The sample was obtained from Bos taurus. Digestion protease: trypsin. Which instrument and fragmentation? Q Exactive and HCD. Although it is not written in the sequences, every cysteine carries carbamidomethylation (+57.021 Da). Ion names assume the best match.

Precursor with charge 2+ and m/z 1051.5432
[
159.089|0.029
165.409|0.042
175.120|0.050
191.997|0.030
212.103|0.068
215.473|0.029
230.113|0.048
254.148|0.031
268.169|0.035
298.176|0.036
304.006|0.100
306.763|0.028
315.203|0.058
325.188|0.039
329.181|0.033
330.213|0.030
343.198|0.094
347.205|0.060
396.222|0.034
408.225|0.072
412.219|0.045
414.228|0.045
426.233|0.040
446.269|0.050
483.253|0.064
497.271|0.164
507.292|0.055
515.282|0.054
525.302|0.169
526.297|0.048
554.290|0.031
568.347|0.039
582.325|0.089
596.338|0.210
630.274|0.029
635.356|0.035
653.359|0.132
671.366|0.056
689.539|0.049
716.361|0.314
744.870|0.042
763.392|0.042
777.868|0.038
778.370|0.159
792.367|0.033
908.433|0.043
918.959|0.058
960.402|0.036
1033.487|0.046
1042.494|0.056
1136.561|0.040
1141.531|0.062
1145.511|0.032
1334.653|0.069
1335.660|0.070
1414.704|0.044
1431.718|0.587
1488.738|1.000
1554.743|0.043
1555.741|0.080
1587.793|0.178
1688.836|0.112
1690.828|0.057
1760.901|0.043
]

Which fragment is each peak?
- y1, 175.120
- y3, 347.205
- y4, 446.269
- y7, 763.392
- y10, 1136.561
- y12, 1334.653
- y13, 1431.718
- y13 2+, 716.361
- y14, 1488.738
- y14 2+, 744.870
- y15, 1587.793
- y16, 1688.836
- b3, 230.113
- b4, 343.198
- b5, 414.228
- b6, 515.282
- b8, 671.366
- y13-NH3, 1414.704
- b3-H2O, 212.103
- b4-H2O, 325.188
- b5-H2O, 396.222
- b6-H2O, 497.271
- b7-H2O, 596.338
- b8-H2O, 653.359
- a4, 315.203
- int(VGP), 254.148
- int(ATVG), 329.181
- y12 isotope, 1335.660

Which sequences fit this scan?
ASALATVGPPTELMTSEVTAR [99%]

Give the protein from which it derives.
Collagen alpha-1(XIV) chain (COL14A1, E1BA17), residues 355 to 375.